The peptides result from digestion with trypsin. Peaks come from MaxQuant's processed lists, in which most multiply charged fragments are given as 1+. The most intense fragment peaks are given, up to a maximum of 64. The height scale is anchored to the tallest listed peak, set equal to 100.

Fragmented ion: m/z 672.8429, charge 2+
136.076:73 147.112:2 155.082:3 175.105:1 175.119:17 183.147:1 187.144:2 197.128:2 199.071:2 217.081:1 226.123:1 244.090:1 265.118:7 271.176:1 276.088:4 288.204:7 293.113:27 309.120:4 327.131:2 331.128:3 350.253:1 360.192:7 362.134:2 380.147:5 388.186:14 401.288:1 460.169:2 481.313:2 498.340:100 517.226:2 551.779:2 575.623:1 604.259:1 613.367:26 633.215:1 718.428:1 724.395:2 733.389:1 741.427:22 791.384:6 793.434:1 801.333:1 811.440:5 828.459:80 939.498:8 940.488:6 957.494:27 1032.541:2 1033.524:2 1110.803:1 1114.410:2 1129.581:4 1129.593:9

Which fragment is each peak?
ion	m/z
y1	175.119
y2	288.204
y3	401.288
y4	498.340
y5	613.367
y6	741.427
y7	828.459
y8	957.494
b3	388.186
b4	517.226
b5	604.259
y2-NH3	271.176
y4-NH3	481.313
y6-NH3	724.395
y7-NH3	811.440
y8-H2O	939.498
y9-H2O²⁺	551.779
a2	197.128
a3	360.192
int. ES-H2O	199.071
int. ES	217.081
int. YE-CO	265.118
int. YE	293.113
int. YES-H2O	362.134
int. YES	380.147
int. ESQD	460.169
immonium Y	136.076

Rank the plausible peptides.
(pyro)-QLYESQDPLIR (very strong)

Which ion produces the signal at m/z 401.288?
The ion observed at m/z 401.288 is y3. It represents the last 3 residues (LIR), charge 1+.

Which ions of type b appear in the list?
b3, b4 and b5.

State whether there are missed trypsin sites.
The peptide contains none.